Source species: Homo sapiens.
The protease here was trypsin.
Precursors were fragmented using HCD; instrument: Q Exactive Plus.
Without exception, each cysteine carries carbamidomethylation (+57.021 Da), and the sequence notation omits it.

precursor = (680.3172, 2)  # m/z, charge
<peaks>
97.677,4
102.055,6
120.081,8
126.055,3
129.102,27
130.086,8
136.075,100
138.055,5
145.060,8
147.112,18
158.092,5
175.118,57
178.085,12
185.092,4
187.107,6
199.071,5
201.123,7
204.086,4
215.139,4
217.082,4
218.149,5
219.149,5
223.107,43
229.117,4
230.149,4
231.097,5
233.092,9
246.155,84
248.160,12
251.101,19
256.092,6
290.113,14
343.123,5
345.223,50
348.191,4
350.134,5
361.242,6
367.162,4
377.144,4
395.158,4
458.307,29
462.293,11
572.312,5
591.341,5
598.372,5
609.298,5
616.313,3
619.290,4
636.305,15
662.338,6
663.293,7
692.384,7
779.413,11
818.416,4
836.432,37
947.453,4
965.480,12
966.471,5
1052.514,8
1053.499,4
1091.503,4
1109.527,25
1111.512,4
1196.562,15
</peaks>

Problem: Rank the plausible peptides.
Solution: YSGSEGSTQ[Deamidated]TLTK (confidence 99%)

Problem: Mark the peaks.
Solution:
147.112,y1
248.160,y2
361.242,y3
462.293,y4
591.341,y5
692.384,y6
779.413,y7
836.432,y8
965.480,y9
1052.514,y10
1109.527,y11
1196.562,y12
251.101,b2
395.158,b4
129.102,y1-H2O
130.086,y1-NH3
230.149,y2-H2O
818.416,y8-H2O
947.453,y9-H2O
1091.503,y11-H2O
233.092,b2-H2O
290.113,b3-H2O
377.144,b4-H2O
223.107,a2
367.162,a4
145.060,int(SG)
199.071,int(SE-H2O)
215.139,int(TL)
217.082,int(SE)
231.097,int(TQ[Deamidated])
102.055,immonium E
136.075,immonium Y

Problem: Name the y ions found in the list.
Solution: y1, y2, y3, y4, y5, y6, y7, y8, y9, y10, y11 and y12.

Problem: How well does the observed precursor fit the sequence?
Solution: The calculated m/z comes out at 680.3174, for an error of -0.2 ppm.

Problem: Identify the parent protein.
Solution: Protein S100-P (S100P, P25815), residues 18 to 30.

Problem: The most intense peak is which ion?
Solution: That peak, m/z 136.075, is immonium Y: the immonium ion of tyrosine.